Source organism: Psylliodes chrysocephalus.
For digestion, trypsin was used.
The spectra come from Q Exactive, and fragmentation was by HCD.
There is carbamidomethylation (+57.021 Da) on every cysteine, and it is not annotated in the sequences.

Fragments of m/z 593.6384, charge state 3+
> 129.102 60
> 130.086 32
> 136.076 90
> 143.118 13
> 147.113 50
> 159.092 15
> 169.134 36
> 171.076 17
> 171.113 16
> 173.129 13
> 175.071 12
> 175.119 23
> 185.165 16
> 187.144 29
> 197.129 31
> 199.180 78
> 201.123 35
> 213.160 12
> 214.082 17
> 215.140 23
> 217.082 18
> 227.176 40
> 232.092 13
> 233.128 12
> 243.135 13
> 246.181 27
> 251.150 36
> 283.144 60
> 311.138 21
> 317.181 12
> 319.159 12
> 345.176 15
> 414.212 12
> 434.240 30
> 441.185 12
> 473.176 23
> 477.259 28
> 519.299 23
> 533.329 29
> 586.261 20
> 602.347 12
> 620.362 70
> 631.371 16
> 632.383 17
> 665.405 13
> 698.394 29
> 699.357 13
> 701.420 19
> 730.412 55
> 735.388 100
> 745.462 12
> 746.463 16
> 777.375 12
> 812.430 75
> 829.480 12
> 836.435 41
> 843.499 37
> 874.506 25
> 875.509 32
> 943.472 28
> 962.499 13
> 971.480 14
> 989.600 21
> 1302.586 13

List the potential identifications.
1. LLLHYGDMTDSSSLVK [high]

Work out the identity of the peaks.
735.39  y7
136.08  imm. Y
199.18  a2
812.43  b7
620.36  y6
129.10  y1-H2O
147.11  y1
836.44  y8
227.18  b2
251.15  internal LH
201.12  internal SL
130.09  y1-NH3
533.33  y5
943.47  b8
246.18  y2
473.18  internal HYGD
215.14  y4-NH3²⁺
217.08  internal TD
185.17  internal LV-CO
1302.59  y12
173.13  internal SL-CO
213.16  internal LV
414.21  internal LHY
602.35  y6-H2O
175.07  internal SS

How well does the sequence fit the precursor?
The calculated value is m/z 593.6380, and the resulting error is +0.7 ppm.